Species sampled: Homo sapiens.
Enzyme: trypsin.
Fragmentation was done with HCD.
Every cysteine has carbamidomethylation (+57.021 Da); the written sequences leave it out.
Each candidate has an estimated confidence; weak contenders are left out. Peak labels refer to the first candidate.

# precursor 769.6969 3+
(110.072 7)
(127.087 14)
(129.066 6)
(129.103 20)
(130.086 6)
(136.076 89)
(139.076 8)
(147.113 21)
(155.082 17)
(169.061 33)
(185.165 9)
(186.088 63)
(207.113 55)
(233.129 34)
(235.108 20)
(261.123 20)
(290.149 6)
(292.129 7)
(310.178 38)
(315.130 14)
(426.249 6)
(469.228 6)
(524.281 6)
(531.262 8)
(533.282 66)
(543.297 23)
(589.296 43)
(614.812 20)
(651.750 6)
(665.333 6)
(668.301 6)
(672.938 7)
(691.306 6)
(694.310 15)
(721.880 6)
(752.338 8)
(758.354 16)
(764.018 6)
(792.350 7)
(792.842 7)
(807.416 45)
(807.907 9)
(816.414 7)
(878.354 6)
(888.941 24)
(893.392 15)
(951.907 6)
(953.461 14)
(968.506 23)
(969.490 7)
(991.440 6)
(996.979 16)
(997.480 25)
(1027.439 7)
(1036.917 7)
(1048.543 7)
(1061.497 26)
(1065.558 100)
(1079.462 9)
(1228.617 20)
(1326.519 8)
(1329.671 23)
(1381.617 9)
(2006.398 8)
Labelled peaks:
m/z 110.072: immonium H
m/z 129.103: y1-H2O
m/z 130.086: y1-NH3
m/z 136.076: immonium Y
m/z 147.113: y1
m/z 169.061: b2-NH3
m/z 186.088: b2
m/z 233.129: internal YP-CO
m/z 261.123: internal YP
m/z 315.130: b3
m/z 426.249: y4
m/z 533.282: y10++
m/z 614.812: y11++
m/z 665.333: y12++
m/z 721.880: y13++
m/z 764.018: parent-NH3+++
m/z 807.416: y15++
m/z 888.941: y16++
m/z 953.461: y17++
m/z 968.506: y9
m/z 996.979: y18++
m/z 997.480: y18++ 13C
m/z 1048.543: y10-NH3
m/z 1061.497: y19++
m/z 1065.558: y10
m/z 1079.462: b10
m/z 1228.617: y11
m/z 1329.671: y12
Top hit: GQESEYGNITYPPAMKN[Deamidated]AHAK
Estimated confidence: 0.99
Next best: none found
Modifications: deamidation on N17; Calculated monoisotopic mass: 2306.0637 Da; Intensity explained: 63%; Measured neutral mass: 2306.069 Da; Residues the ladder does not order: G1-Q2, G7-N8, P13-N17, A18-A20